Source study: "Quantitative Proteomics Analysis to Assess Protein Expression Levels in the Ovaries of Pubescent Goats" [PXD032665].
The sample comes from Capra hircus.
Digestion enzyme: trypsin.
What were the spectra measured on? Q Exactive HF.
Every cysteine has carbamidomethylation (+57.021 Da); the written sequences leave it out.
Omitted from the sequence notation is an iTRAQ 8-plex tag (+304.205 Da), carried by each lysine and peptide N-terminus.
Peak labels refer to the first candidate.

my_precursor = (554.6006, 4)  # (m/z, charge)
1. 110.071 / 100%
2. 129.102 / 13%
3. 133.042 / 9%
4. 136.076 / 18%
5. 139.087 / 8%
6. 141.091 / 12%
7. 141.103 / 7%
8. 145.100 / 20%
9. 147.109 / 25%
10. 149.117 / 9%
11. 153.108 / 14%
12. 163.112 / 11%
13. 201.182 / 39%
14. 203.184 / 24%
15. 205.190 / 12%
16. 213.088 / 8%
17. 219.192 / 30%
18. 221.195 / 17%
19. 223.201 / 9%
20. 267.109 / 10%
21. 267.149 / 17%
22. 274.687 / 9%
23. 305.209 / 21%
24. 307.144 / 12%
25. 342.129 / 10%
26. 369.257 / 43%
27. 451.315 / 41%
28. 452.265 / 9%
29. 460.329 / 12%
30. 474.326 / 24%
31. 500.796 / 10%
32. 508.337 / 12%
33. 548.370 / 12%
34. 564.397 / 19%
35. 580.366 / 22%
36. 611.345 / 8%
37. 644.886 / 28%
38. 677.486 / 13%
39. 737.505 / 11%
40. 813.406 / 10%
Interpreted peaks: 451.315 is y1 +K; 564.397 is y2 +L; 677.486 is y3 +I; 737.505 is b1 +K; 369.257 is b1++; 474.326 is b3++ +PI; 580.366 is b5++ +PD; 644.886 is b6++ +E; 213.088 is int(PD); 267.109 is int(EH); 342.129 is int(PDE); 110.071 is imm(H); 305.209 is whole tag
Rank 1: KPIPDEHLILK
Estimated confidence: near certain
Competing matches: none close
Modifications: only the fixed ones
Chemical formula: C82[13C]21H175N24[15N]3O25
Calculated mass: 2214.3868 Da
Matched intensity: 47%
Backbone bonds with an ion: 7 of 10
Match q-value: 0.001